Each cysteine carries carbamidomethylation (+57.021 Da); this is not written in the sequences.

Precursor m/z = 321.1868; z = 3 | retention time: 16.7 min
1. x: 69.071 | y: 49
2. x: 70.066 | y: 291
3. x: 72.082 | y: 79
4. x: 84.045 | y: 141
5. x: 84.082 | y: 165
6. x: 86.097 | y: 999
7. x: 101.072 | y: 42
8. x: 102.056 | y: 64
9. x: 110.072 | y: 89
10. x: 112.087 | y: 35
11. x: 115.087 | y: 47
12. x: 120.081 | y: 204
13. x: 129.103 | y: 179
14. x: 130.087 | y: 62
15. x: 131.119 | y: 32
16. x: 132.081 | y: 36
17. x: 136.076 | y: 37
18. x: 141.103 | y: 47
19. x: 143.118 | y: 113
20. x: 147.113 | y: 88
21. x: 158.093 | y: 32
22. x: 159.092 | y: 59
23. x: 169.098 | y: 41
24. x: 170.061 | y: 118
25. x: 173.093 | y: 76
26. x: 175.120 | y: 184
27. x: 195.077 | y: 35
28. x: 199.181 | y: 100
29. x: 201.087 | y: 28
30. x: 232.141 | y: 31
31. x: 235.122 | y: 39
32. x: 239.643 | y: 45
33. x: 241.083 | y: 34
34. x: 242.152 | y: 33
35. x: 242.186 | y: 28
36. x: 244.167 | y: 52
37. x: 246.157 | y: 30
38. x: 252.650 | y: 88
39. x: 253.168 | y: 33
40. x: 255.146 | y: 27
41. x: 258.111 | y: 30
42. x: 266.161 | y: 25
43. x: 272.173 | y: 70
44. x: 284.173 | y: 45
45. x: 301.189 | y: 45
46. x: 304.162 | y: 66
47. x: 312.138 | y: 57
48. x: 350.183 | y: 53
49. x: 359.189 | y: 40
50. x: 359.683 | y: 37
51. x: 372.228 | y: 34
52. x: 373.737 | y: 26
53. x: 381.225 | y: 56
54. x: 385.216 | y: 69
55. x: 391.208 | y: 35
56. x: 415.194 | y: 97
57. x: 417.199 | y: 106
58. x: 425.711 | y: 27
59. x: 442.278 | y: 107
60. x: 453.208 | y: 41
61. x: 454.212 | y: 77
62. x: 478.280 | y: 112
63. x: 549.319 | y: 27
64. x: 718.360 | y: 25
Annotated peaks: {"y1 +K": 147.113, "y2 +H": 284.173, "y3 +P": 381.225, "y4 +P": 478.280, "y4^2": 239.643, "y5^2 +E": 304.162, "y1-H2O": 129.103, "y1-NH3": 130.087, "y2-H2O": 266.161, "y6-NH3": 718.360, "y6-H2O^2": 359.189, "y6-NH3^2": 359.683, "a2": 199.181, "Imm-P": 70.066, "Imm-E-H2O": 84.045, "Imm-K-NH3": 84.082, "Imm-L/I": 86.097, "Imm-Q": 101.072, "Imm-E": 102.056, "Imm-H": 110.072}
Possible identities: {"IIQEPPHK": "99%"}
Molecular formula: C44H72N12O12
Calculated monoisotopic mass: 960.5393 Da
Error: -0.7 ppm
Bonds covered: 5 of 7
From protein: Transcription elongation regulator 1 (TCERG1, O14776)
Position in protein: 571-578
Organism: Homo sapiens
Observed mass: 960.539 Da
Order not shown by the fragments: I1-Q3

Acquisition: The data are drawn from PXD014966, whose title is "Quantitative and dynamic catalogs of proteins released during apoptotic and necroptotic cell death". The specimen is from Homo sapiens. Sample conditions: treatment: vehicle (DMSO); time: 7 h; method: label-free. Proteolysis: trypsin. Precursors were fragmented using HCD.